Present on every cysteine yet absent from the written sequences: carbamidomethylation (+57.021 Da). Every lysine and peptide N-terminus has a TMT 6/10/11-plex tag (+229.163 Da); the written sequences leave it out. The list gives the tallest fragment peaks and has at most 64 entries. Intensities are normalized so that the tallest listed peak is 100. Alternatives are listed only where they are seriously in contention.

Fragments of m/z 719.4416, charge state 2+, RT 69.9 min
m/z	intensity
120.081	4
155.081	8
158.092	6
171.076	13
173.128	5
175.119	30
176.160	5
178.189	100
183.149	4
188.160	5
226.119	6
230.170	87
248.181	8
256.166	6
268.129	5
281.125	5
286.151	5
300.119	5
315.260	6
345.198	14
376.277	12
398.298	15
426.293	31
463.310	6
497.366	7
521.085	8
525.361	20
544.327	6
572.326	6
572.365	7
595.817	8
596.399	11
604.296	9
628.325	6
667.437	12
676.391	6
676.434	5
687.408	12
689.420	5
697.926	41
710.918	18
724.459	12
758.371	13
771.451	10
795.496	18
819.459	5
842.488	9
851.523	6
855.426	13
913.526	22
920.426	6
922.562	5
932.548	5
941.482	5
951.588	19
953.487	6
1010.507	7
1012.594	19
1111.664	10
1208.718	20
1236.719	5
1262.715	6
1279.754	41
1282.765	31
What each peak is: 175.119 = y1 +R | 544.327 = y5 | 771.451 = y8 +GAV | 842.488 = y9 +A | 913.526 = y10 +A | 1012.594 = y11 +V | 1111.664 = y12 +V | 426.293 = b2 +PV | 525.361 = b3 +V | 596.399 = b4 +A | 667.437 = b5 +A | 724.459 = b6 +G | 795.496 = b7 +A | 951.588 = b9 +VG | 158.092 = y1-17 | 286.151 = y2-17 | 398.298 = a2 | 497.366 = a3 | 230.170 = intact tag
Peptide: PVVAAGAVGLAQR - 99%
Elemental formula: C61[13C]4H113N18[15N]O17
Mass error: +1.4 ppm
Share of listed intensity explained: 40%
Source protein: Medium-chain specific acyl-CoA dehydrogenase, mitochondrial (ACADM, P11310)
Residues: 282-294
Protein's organism: Homo sapiens

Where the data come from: The sample analysed here came from Homo sapiens. The proteins had been digested by trypsin. Which instrument and fragmentation? Q Exactive and HCD.